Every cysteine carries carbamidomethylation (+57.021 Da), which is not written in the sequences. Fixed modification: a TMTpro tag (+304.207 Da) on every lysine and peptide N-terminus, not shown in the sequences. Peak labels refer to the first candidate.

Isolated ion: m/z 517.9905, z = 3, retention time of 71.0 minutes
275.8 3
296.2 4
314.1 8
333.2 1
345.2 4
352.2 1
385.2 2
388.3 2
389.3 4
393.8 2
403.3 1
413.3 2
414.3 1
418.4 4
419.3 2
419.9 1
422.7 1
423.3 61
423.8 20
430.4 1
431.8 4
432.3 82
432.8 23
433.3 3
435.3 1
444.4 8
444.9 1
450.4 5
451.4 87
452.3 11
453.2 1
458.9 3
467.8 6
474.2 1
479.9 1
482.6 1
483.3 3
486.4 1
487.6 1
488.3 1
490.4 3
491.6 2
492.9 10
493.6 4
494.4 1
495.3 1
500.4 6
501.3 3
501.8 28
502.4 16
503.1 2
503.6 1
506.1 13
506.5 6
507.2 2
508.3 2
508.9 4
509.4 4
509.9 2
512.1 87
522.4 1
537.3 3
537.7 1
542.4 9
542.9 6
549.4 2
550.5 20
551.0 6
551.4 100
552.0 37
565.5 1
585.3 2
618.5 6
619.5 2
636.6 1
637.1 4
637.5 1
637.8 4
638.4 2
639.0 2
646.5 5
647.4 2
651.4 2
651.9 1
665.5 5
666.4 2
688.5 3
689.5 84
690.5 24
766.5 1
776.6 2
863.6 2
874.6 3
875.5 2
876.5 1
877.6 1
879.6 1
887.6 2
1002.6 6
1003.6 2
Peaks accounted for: 551.4 b_8++, 451.4 y_1+, 512.1 precursor-H2O+++, 689.5 b_4+, 432.3 y_5++, 423.3 y_5-H2O++, 501.8 b_7++, 690.5 b_4+ iso1, 550.5 y_2+, 452.3 y_1+ iso1, 492.9 b_7-H2O++, 542.4 b_8-H2O++, 444.4 b_6++, 1002.6 b_7+, 618.5 b_3+, 467.8 y_6++, 665.5 y_3+, 345.2 b_4++, 418.4 b_1+, 275.8 y_2++, 863.6 y_5+, 393.8 b_5++, 1003.6 b_7+ iso1, 666.4 y_3+ iso1, 619.5 b_3+ iso1
Plausible peptides:
1) ISLAPTDVK, probability 0.99
PTMs: only the fixed ones
Chemical formula: C58[13C]14H124N12[15N]4O20
Calculated monoisotopic mass: 1550.9529 Da
Mass error: -2.1 ppm
Intensity explained: 71%
Backbone bonds with an ion: 7 of 8
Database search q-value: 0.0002
Precursor neutral mass: 1550.950 Da
Residues the ladder does not order: S2-L3

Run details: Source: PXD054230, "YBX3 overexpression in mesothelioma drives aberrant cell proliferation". Source organism: Homo sapiens. Sample conditions: material: cultured cells; extract: OOPS interface (RNA-bound proteins); mixed conditions: mesothelioma patient-derived cell lines 7T, 8T, 13T and healthy primary control cells. Digestion was done with trypsin. Instrument = Orbitrap Fusion Lumos; fragmentation = CID. MS2 resolution: low (0.5 m/z tolerance).